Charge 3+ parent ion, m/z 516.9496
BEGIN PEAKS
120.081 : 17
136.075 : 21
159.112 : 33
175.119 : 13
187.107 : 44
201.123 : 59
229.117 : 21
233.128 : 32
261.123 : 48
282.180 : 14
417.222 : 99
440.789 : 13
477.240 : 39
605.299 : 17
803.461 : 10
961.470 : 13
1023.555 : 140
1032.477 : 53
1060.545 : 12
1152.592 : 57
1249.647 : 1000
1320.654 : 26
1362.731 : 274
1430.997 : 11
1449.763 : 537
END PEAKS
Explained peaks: y11 at 1249.647, y13 at 1449.763, y12 at 1362.731, y11^3 at 417.222, internal SL at 201.123, y10 at 1152.592, b2 at 187.107, y4 at 477.240, a2 at 159.112, b3-H2O at 282.180, y1 at 175.119
Candidate peptides:
- VSLPEGLLLQSQSR with a sodium ion in place of a proton (+21.982 Da) (unlocalised) (90%)
Observed mass: 1547.827 Da

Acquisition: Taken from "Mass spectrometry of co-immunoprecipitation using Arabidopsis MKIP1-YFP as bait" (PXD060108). Sample from Arabidopsis thaliana. Recorded for this sample: strain: Col-0; extract: anti-YFP co-immunoprecipitate. Digest: trypsin. Run on Q Exactive. Processing: isotope clusters collapsed and converted to charge 1; other peaks left as measured.